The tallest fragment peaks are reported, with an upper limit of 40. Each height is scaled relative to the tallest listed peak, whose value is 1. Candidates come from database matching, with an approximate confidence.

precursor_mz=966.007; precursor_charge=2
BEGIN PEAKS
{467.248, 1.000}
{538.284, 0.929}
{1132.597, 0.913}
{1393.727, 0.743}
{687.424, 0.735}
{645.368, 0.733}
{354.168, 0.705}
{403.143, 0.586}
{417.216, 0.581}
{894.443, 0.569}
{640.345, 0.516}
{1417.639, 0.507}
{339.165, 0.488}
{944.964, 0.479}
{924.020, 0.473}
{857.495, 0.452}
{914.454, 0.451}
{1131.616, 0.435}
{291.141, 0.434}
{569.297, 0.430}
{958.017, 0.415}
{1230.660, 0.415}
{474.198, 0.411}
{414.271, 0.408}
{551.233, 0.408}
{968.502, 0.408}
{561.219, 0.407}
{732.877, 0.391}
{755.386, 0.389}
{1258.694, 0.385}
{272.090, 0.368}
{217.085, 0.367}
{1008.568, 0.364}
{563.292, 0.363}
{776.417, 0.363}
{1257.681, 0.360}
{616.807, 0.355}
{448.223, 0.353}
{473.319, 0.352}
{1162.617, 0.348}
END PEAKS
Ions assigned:
| m/z | ion |
|---|---|
| 645.368 | y5 |
| 1131.616 | y9 |
| 1230.660 | y10 |
| 1393.727 | y11 |
| 732.877 | y12^2 |
| 354.168 | b3 |
| 467.248 | b4 |
| 538.284 | b5 |
| 914.454 | b8 |
Best match: [Gln->pyro-Glu]-QELLAYVNMLQTQLQR (probable)
Mods: cyclisation to pyroglutamate on the N-terminus | Molecular formula: C85H139N23O26S | Matched intensity: 29% | Cleavages seen: 7 of 15 | Precursor neutral mass: 1929.999 Da | Residues the ladder does not order: Q1-L3, M9-Q11, T12-R16

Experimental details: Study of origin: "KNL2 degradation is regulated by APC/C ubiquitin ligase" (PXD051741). Sample origin: Arabidopsis thaliana. Experimental condition: extract: IgG bead affinity purification, in-gel tryptic digest. The digesting enzyme was trypsin. Instrument | maXis.